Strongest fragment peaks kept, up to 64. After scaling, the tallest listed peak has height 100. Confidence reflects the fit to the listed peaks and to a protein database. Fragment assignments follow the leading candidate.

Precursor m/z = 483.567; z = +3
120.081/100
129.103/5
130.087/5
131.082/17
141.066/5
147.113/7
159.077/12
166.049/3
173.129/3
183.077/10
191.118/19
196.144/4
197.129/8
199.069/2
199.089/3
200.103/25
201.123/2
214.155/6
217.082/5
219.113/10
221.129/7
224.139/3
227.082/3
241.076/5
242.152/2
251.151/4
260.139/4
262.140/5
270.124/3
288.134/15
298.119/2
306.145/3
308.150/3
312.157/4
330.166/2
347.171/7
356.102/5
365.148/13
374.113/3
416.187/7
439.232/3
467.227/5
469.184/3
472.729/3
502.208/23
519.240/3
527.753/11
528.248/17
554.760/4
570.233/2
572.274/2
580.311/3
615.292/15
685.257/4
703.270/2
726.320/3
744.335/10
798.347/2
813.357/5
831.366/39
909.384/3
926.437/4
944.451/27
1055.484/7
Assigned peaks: 120.081 (imm(F)) | 129.103 (y1-18) | 130.087 (y1-17) | 131.082 (a2) | 141.066 (b2-18) | 147.113 (y1) | 159.077 (b2) | 173.129 (int. LS-28) | 183.077 (y3^2) | 191.118 (int. FA-28) | 200.103 (int. AQ) | 201.123 (int. LS) | 214.155 (int. QL-28) | 217.082 (int. SE) | 219.113 (int. FA) | 241.076 (int. HC) | 242.152 (int. QL) | 251.151 (int. LH) | 262.140 (y2) | 288.134 (b3-18) | 306.145 (b3) | 308.150 (y5^2) | 312.157 (int. LSE-18) | 330.166 (int. LSE) | 347.171 (int. FAQ) | 356.102 (int. HCD) | 365.148 (y3) | 416.187 (y7^2) | 467.227 (int. SELH) | 469.184 (int. LHCD) | 472.729 (y8^2) | 502.208 (y4) | 527.753 (y9-18^2) | 528.248 (y9-17^2) | 572.274 (y10^2) | 615.292 (y5) | 726.320 (y6-18) | 744.335 (y6) | 813.357 (y7-18) | 831.366 (y7) | 926.437 (y8-18) | 944.451 (y8) | 1055.484 (y9-17)
Plausible peptides:
  GTFAQLSELHCDK [almost certain]
Modifications: none | Formula: C62H97N17O21S | Calculated mass: 1447.6766 Da | Explained intensity: 87% | Cleavages seen: 10 of 12

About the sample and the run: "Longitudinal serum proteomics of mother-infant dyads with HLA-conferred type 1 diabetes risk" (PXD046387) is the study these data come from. Biological source: Homo sapiens. Recorded for this sample: material: cord blood serum; clinical group: HLA-conferred type 1 diabetes risk; time: birth. Protease: trypsin. Instrument and fragmentation method: Q Exactive HF, HCD.